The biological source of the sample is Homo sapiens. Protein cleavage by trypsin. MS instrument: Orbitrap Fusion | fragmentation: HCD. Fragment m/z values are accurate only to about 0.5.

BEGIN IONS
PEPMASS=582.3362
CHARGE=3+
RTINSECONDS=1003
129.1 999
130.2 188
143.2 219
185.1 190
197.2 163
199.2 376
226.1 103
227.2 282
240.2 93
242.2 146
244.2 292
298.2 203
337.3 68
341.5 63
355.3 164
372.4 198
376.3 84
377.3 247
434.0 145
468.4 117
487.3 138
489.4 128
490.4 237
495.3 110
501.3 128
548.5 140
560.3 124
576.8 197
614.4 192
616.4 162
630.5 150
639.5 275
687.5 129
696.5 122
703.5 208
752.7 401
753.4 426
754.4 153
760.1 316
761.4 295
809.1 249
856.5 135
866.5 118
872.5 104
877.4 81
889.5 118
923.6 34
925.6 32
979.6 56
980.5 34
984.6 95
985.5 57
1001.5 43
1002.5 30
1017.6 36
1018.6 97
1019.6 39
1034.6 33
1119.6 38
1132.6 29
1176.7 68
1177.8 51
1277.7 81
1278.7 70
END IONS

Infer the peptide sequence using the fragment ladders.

Taking the precursor at m/z 582.3362 with its charge of 3+, we get a neutral mass of 1743.987 Da.

y-ion series, C-terminus onward, starting at 19.018 (water plus a proton):
y2 244.2: +225.2 = a gap that may be K/Q + P (this step gives no order)
y3 372.4: +128.2 = K/Q
y5 614.4: +242.0 = a gap that may be E + L/I, or K/Q + N (this step gives no order)
y6 761.4: +147.0 = F
y7 889.5: +128.1 = K/Q
y8 1018.6: +129.1 = E
y9 1119.6: +101.0 = T
y10 1176.7: +57.1 = G
y11 1277.7: +101.0 = T
Spacing between the final y ion and MH+: 467.3 = an open gap

b ions read from the N-terminal end; the starting point is a proton (1.007):
b2 242.2: +241.2 = a gap that may be K/Q + L/I (this step gives no order)
b4 468.4: +226.2 = a gap that may be E + P, or L/I + L/I (this step gives no order)
b ion 856.5: +388.1 = an open gap
b ion 984.6: +128.1 = K/Q

What the steps support is <241.2><226.2>TGTE(K/Q)F<242.0>(K/Q)<225.2>; they leave the rest open.

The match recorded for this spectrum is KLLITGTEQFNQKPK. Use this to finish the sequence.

- KL: calculated 241.179, observed 241.2
- LI: calculated 226.168, observed 226.2
- NQ: calculated 242.102, observed 242.0
- PK: calculated 225.148, observed 225.2
Calculated mass 1743.988 Da; observed 1743.987 Da.

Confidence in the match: almost certain, 99%
Peak identities: 129.1 y1-H2O | 752.7 y13 2+ | 761.4 y6 | 244.2 y2 | 227.2 y2-NH3 | 639.5 y11 2+ | 809.1 y14 2+ | 372.4 y3 | 576.8 precursor-H2O 3+ | 614.4 y5 | 630.5 y11-H2O 2+ | 242.2 b2 | 856.5 b8 | 560.3 y9 2+ | 889.5 y7 | 468.4 b4 | 872.5 y7-NH3 | 226.1 y2-H2O | 1018.6 y8 | 984.6 b9 | 1277.7 y11 | 1278.7 y11 iso1 | 337.3 b3-H2O | 1176.7 y10 | 985.5 b9 iso1 | 1177.8 y10 iso1 | 1001.5 y8-NH3 | 1019.6 y8 iso1 | 1119.6 y9 | 1002.5 y8-NH3 iso1